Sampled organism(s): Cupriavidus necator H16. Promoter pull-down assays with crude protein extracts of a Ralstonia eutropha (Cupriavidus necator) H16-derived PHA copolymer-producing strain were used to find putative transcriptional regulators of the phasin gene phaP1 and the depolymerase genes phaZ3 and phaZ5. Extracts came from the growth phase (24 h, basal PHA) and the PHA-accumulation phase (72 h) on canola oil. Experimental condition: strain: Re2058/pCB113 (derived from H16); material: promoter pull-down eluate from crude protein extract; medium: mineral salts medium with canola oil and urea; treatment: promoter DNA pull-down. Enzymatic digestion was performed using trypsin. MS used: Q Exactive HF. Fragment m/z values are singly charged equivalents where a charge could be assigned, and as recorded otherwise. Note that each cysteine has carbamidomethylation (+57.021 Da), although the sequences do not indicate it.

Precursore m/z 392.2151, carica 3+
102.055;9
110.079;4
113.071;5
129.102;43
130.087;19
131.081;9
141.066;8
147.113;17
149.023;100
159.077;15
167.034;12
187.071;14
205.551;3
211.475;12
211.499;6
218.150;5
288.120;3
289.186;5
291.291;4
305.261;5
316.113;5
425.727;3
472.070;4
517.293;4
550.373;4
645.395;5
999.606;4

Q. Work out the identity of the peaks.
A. 147.113 y(1) +K | 218.150 y(2) +A | 289.186 y(3) +A | 517.293 y(5) +VE | 645.395 y(6) +K | 159.077 b(2) +TG | 288.120 b(3) +E | 129.102 y(1)-H2O | 130.087 y(1)-NH3 | 141.066 b(2)-H2O | 131.081 a(2) | 316.113 internal-GEE | 102.055 imm E

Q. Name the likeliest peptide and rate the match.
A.
#1 TGEEIKVEAAK, confident